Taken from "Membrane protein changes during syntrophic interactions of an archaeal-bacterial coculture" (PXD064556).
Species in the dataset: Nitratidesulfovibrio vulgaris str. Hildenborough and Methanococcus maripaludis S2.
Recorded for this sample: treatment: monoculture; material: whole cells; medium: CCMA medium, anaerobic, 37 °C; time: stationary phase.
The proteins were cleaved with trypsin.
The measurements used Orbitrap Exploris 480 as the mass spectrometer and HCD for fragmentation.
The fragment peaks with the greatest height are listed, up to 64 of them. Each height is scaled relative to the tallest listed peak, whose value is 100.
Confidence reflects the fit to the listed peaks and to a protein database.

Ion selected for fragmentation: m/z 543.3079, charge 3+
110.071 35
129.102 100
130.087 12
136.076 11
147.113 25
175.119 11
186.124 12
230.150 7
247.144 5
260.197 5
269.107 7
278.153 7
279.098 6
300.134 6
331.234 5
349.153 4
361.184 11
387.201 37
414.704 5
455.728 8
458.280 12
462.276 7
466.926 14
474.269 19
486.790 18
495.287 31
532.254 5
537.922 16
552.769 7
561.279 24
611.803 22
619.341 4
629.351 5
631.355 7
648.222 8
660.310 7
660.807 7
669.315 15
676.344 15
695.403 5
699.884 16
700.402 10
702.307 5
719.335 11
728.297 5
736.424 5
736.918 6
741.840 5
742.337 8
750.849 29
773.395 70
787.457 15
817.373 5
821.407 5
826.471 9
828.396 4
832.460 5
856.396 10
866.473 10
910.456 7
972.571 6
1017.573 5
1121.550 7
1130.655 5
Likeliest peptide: TKHMIGKEQIALMK, high, 99%
Modified residues: none
Formula: C71H126N20O19S2
Error: +4.2 ppm
Bonds covered: 9 of 13
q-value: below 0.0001
Source protein: D-3-phosphoglycerate dehydrogenase (serA, Q6LWW6)
Organism: Methanococcus maripaludis
Neutral mass: 1626.902 Da
Peak assignments: 110.071 immonium H | 129.102 y1-H2O | 130.087 y1-NH3 | 147.113 y1 | 230.150 b2 | 278.153 y2 | 462.276 y4 | 466.926 y12³⁺ | 619.341 b11²⁺ | 631.355 y11²⁺ | 699.884 y12²⁺ | 832.460 y7 | 1017.573 y9 | 1130.655 y10